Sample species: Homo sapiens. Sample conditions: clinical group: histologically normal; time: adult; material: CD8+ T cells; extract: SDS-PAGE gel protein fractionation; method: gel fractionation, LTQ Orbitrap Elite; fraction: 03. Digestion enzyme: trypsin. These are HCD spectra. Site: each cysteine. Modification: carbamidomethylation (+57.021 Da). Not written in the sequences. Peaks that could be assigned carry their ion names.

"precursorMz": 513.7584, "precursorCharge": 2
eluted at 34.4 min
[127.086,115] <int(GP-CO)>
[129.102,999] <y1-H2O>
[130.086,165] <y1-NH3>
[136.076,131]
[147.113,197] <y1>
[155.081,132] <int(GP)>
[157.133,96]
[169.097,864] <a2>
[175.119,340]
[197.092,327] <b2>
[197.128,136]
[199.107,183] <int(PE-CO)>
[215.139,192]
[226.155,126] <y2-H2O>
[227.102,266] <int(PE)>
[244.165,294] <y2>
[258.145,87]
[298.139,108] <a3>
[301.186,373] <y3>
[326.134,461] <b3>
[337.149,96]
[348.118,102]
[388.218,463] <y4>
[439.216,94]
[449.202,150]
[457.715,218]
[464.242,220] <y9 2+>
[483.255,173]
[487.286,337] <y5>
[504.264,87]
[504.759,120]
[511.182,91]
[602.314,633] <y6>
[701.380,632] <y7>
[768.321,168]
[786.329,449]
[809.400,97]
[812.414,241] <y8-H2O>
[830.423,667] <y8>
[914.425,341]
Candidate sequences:
  (ac)-GPEVDVSGPK | 99%
Mods: acetylation on the N-terminus
Molecular formula: C44H71N11O17
Theoretical neutral mass: 1025.5029 Da
Mass error: -0.7 ppm
Cleavages seen: 9 of 9
Protein's organism: Homo sapiens
Residues whose order the peaks leave open: none